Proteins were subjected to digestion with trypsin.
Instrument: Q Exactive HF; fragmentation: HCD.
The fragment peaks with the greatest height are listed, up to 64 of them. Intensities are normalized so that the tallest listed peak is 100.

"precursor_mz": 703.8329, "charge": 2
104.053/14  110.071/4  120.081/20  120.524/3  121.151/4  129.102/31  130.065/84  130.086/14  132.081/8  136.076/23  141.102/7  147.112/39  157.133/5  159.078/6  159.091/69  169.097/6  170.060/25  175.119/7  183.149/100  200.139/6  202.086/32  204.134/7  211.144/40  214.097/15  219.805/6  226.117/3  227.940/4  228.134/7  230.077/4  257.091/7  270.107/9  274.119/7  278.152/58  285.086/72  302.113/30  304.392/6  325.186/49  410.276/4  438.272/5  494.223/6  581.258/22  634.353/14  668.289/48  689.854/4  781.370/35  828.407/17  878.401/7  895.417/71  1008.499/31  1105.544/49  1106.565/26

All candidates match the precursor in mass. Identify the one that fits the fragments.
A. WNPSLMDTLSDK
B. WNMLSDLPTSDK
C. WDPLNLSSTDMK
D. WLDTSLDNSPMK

Answer: C, WDPLNLSSTDMK. b and y ions with a match: 1 for A, 1 for B, 10 for C and 2 for D.

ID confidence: almost certain
What each peak is:
147.112  y1
278.152  y2
494.223  y4
581.258  y5
668.289  y6
781.370  y7
895.417  y8
1008.499  y9
1105.544  y10
302.113  b2
129.102  y1-H2O
130.086  y1-NH3
274.119  a2
183.149  int. PL-CO
200.139  int. LN-CO
211.144  int. PL
228.134  int. LN
325.186  int. PLN
438.272  int. PLNL
104.053  imm M
159.091  imm W